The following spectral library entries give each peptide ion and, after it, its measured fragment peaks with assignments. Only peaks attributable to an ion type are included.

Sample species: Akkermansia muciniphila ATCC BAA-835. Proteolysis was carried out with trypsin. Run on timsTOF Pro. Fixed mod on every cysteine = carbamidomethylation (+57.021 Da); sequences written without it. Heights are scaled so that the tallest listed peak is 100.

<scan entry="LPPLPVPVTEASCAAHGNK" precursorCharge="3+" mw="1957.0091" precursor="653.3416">
<peak_mz>211.146 308.197 318.177 393.250 393.286 407.262 421.280 504.317 518.330 526.269 564.745 597.311 603.382 617.404 662.310 671.313 720.849 757.340 760.359 769.372 813.516 844.376 915.400 922.969 1044.448 1145.494 1440.684 1537.739 1650.817 1729.875 1747.873 1844.927 1958.017</peak_mz>
<abundance>4.66 6.35 6.72 1.65 3.99 4.70 5.57 9.15 1.31 6.20 1.86 3.13 2.38 6.83 1.82 27.93 1.46 7.43 1.98 25.10 1.32 11.03 8.81 5.48 7.92 5.62 3.47 37.16 7.64 1.37 49.29 100.00 17.94</abundance>
<ann>"b2" "b3" "y3" "int PVPV" "a4" "int PLPV" "b4" "int PPLPV" "b5" "y5" "y11-NH3++" "y6" "int PLPVPV" "b6" "y13-H2O++" "y13++" "y14++" "y7" "y15-H2O++" "y15++" "b8" "y8" "y9" "y18++" "y10" "y11" "y14" "y15" "y16" "y17-H2O" "y17" "y18" "p"</ann>
</scan>
Est. probability: 99%

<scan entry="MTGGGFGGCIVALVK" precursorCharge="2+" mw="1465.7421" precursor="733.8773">
<peak_mz>233.095 246.183 272.106 347.135 359.264 376.162 404.168 430.303 523.235 529.369 533.221 551.226 560.814 589.323 608.245 642.446 659.345 802.483 859.500 916.525 1063.604 1234.664 1335.703 1466.741</peak_mz>
<abundance>3.91 5.55 3.24 2.57 5.08 1.49 1.78 9.22 7.30 15.91 4.09 7.68 2.17 2.82 3.49 2.39 1.47 3.06 13.28 32.50 12.87 21.17 22.24 100.00</abundance>
<ann>"b2" "y2" "b3-H2O" "b4" "y3" "a5" "b5" "y4" "a6" "y5" "b6-H2O" "b6" "y11++" "y12++" "b7" "y6" "y14-H2O++" "y7" "y8" "y9" "y10" "y13" "y14" "p"</ann>
</scan>
Est. probability: 99%